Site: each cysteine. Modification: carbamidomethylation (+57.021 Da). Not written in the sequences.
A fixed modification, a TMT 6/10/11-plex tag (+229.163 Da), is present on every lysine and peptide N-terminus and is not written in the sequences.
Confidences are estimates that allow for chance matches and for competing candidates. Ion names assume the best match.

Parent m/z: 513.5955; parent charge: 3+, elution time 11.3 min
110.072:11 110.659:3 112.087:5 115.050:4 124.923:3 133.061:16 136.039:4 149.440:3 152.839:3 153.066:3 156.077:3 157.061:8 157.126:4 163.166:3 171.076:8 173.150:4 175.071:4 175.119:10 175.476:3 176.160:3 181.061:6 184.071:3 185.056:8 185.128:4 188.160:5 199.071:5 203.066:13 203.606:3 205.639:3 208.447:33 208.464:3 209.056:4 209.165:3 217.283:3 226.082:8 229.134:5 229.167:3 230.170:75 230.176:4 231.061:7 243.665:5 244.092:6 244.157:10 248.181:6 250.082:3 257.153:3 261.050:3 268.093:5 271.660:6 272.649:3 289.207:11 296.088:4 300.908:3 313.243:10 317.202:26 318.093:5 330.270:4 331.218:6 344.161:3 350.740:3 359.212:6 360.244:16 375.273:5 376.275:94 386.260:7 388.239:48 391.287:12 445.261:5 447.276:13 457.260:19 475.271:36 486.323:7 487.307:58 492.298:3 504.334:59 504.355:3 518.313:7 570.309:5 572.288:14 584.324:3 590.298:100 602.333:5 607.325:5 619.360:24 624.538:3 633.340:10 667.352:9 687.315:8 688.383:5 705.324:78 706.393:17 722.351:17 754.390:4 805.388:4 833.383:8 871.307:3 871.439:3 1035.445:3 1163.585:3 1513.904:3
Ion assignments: 175.071 [internal-SD-CO], 185.056 [internal-SD-H2O], 203.066 [internal-SD], 230.170 [whole tag], 231.061 [internal-DD], 244.092 [internal-DQ], 244.157 [y2-NH3^2], 289.207 [a1], 317.202 [b1], 318.093 [internal-SDD], 360.244 [a2], 376.275 [y1], 388.239 [b2], 447.276 [a3], 457.260 [b3-H2O], 475.271 [b3], 486.323 [y2-H2O], 487.307 [y2-NH3], 504.334 [y2], 572.288 [b4-H2O], 590.298 [b4], 602.333 [y3-NH3], 619.360 [y3], 687.315 [b5-H2O], 688.383 [y4-H2O], 705.324 [b5], 706.393 [y4], 805.388 [a6], 833.383 [b6], 1035.445 [b8]
Best match: SASDDQSDQK - 0.99
Modifications: only the fixed ones
Molecular formula: C56[13C]8H105N15[15N]2O26
Precursor error: +1.4 ppm
Bond coverage: 9 of 9
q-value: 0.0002

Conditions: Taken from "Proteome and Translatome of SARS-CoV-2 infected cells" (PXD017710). The sample is from Homo sapiens. The sample: run type: fraction series; material: cells; fraction: 1. Proteins were subjected to digestion with trypsin. Fragmentation by HCD; spectra measured on Q Exactive HF.